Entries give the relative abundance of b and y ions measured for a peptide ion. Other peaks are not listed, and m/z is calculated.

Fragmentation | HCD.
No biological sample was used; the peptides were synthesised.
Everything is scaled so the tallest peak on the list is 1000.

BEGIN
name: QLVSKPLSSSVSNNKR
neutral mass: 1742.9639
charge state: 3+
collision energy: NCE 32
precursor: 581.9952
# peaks
1188.633=267 "y11"
1091.580=44 "y10"
978.496=311 "y9"
891.464=178 "y8"
808.460=67 "y15 2+"
804.432=222 "y7"
751.918=667 "y14 2+"
717.400=244 "y6"
702.384=400 "y13 2+"
658.868=178 "y12 2+"
618.332=822 "y5"
594.820=1000 "y11 2+"
546.294=44 "y10 2+"
531.300=133 "y4"
489.752=133 "y9 2+"
446.236=89 "y8 2+"
417.257=44 "y3"
402.720=89 "y7 2+"
359.204=89 "y6 2+"
341.218=44 "b3"
309.670=156 "y5 2+"
303.214=44 "y2"
242.150=178 "b2"
175.119=133 "y1"
END

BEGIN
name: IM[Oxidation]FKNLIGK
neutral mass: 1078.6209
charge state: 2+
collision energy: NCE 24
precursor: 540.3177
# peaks
876.501=333 "b7"
819.509=1000 "y7"
483.776=1000 "y8 2+"
261.127=333 "b2"
204.134=667 "y2"
END

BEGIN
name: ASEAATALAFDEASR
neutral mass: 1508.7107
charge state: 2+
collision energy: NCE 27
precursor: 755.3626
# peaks
1351.649=20 "y13"
1222.606=140 "y12"
1151.569=330 "y11"
1080.532=720 "y10"
979.484=580 "y9"
933.468=10 "b10"
908.447=860 "y8"
795.363=1000 "y7"
786.399=60 "b9"
724.326=610 "y6"
715.362=110 "b8"
602.278=140 "b7"
577.258=210 "y5"
531.241=120 "b6"
462.231=160 "y4"
430.193=190 "b5"
359.156=350 "b4"
333.188=70 "y3"
288.119=300 "b3"
262.151=60 "y2"
175.119=50 "y1"
159.076=100 "b2"
END

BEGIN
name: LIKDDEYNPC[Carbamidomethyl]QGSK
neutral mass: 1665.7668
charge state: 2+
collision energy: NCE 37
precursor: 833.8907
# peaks
1440.606=80 "y12"
1312.511=130 "y11"
1197.484=80 "y10"
1082.457=70 "y9"
991.473=30 "b8"
953.415=110 "y8"
790.351=190 "y7"
720.807=120 "y12 2+"
714.367=20 "b6"
676.308=1000 "y6"
585.324=30 "b5"
579.255=120 "y5"
470.297=50 "b4"
419.225=150 "y4"
291.166=150 "y3"
234.145=60 "y2"
227.175=40 "b2"
147.113=60 "y1"
END

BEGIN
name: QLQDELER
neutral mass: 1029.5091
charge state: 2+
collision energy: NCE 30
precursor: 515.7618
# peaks
902.458=120 "y7"
789.374=960 "y6"
661.315=1000 "y5"
546.288=420 "y4"
417.246=380 "y3"
395.190=60 "y6 2+"
370.208=30 "b3"
304.162=300 "y2"
242.150=180 "b2"
175.119=300 "y1"
END